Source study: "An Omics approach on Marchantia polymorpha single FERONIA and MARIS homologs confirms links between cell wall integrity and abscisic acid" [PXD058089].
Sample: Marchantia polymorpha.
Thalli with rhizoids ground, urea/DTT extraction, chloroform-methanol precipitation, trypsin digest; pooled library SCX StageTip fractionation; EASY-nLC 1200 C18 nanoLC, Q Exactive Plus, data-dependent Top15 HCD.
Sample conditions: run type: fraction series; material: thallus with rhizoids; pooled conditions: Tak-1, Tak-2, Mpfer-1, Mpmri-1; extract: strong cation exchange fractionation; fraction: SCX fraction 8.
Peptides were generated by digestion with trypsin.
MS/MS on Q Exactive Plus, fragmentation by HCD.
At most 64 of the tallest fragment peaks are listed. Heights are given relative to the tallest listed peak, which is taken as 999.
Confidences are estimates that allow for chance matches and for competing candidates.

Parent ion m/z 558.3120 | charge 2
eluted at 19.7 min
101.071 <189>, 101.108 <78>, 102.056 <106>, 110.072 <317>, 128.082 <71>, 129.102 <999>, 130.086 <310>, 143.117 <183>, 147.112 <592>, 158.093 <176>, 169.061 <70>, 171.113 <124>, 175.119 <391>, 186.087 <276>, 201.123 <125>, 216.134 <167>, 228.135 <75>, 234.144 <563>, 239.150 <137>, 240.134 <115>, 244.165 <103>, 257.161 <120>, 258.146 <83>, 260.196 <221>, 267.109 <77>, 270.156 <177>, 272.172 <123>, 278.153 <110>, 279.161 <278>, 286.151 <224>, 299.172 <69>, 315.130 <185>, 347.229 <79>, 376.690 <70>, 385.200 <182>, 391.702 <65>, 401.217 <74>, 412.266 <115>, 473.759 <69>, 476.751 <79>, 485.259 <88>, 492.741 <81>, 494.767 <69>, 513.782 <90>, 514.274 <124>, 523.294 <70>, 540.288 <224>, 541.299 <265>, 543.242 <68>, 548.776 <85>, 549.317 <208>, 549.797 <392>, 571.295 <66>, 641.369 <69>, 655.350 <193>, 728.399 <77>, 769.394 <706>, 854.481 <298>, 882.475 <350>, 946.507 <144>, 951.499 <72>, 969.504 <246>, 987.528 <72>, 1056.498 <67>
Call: RVGVENNLSK
P(correct): 99%
Molecular formula: C46H82N16O16
Calculated monoisotopic mass: 1114.6095 Da
Matched intensity: 52%
Species: Marchantia polymorpha
Precursor neutral mass: 1114.609 Da
Order taken from the database: R1-V4, E5-N6
Interpreted peaks:
- y1, 147.11
- y2, 234.14
- y3, 347.23
- b4, 412.27
- b6, 655.35
- b7, 769.39
- b7²⁺, 385.20
- b8, 882.48
- b9, 969.50
- b9²⁺, 485.26
- y1-H2O, 129.10
- y1-NH3, 130.09
- y2-H2O, 216.13
- b2-NH3, 239.15
- b5-H2O, 523.29
- b7-NH3²⁺, 376.69
- b9-H2O, 951.50
- b9-NH3²⁺, 476.75
- a8, 854.48
- precursor-NH3²⁺, 549.80
- int. LS, 201.12
- int. NL, 228.14
- immonium K, 101.11
- immonium E, 102.06